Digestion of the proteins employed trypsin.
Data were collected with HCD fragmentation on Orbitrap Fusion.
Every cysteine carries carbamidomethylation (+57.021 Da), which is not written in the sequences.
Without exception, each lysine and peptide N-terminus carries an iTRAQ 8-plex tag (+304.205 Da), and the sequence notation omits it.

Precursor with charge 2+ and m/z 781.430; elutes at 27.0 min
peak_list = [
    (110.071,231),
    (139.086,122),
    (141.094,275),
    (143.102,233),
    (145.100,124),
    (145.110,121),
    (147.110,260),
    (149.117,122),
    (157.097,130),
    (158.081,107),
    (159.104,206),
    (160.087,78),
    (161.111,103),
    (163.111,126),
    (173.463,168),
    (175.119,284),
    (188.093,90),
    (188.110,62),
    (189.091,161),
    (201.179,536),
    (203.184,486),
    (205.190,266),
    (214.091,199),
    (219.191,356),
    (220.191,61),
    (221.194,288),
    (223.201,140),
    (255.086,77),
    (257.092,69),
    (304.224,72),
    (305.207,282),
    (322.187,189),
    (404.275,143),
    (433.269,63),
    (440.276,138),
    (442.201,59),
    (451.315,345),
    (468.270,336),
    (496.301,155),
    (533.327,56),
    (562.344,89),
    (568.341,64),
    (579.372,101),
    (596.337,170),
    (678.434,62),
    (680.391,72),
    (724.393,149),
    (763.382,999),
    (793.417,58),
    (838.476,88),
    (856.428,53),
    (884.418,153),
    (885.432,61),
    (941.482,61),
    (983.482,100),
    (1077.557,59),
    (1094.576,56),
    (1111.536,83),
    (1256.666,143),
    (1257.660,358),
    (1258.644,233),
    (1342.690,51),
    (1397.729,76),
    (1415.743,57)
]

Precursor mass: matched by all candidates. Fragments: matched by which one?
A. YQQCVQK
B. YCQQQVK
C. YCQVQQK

A, YQQCVQK. Matched b and y ion counts: 11 for A, 6 for B and 6 for C.

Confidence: almost certain, 99%
What each peak is: y1 (451.32), y2 (579.37), y3 (678.43), y4 (838.48), y6 (1094.58), b1 (468.27), b2 (596.34), b3 (724.39), b4 (884.42), b5 (983.48), b6 (1111.54), y2-NH3 (562.34), y6-NH3 (1077.56), a1 (440.28), a2 (568.34)